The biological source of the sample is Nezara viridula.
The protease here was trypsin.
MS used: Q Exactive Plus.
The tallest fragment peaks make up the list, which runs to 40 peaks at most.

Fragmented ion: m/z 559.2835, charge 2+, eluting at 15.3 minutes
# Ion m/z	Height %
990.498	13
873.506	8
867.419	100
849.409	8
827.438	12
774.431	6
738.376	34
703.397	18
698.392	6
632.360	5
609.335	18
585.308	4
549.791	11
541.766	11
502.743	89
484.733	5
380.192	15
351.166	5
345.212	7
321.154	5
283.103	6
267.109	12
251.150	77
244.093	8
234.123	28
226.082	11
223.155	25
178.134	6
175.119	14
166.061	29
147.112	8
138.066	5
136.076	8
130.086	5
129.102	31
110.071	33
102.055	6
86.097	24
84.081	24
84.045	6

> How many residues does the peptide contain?
It contains 9 residues.

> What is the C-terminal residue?
Arginine, R.

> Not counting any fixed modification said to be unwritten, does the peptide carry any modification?
No, none.

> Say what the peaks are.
{"y1 +R": 175.119, "y5": 609.335, "y6 +E": 738.376, "y7 +E": 867.419, "y8²⁺ +H": 502.743, "b2 +LH": 251.150, "b3 +E": 380.192, "y2-NH3": 321.154, "y7-H2O": 849.409, "a2": 223.155, "HE internal": 267.109, "immonium E-H2O": 84.045, "immonium L/I": 86.097, "immonium E": 102.055, "immonium H": 110.071, "immonium Y": 136.076}

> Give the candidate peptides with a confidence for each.
LHEEGTIYR
Confidence in the match: 99%
Could also be: nothing close

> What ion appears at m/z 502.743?
That's y8²⁺ at m/z 502.743, in other words the last 8 residues (HEEGTIYR), charge 2+.

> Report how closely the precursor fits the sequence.
The m/z should be 559.2855 in theory, so the error is -3.5 ppm.

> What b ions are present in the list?
b2 and b3.